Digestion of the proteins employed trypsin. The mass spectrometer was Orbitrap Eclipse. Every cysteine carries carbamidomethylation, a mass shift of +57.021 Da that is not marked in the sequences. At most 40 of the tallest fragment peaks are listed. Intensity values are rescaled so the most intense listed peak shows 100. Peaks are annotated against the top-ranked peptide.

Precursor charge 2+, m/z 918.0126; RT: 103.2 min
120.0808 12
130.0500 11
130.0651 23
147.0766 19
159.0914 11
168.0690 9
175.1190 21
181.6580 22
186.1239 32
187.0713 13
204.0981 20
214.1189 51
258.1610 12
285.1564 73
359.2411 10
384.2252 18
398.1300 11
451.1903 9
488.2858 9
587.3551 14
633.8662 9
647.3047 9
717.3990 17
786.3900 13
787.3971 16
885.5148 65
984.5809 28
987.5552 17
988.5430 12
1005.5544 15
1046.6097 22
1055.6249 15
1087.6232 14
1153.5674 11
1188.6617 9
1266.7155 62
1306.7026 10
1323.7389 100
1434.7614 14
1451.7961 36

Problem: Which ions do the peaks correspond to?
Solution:
mz,ion
175.12,y1
359.24,y3
488.29,y4
587.36,y5
885.51,y8
984.58,y9
1055.62,y10
1266.72,y12
633.87,y12^2+
1323.74,y13
1451.80,y14
214.12,b2
285.16,b3
384.23,b4
1306.70,y13-NH3
1434.76,y14-NH3
717.40,y14-H2O^2+
186.12,a2

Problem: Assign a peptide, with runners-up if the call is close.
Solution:
- NVAVQGPNAVGQIVEALR - 99%

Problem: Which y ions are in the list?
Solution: y1, y3, y4, y5, y8, y9, y10, y12, y13 and y14.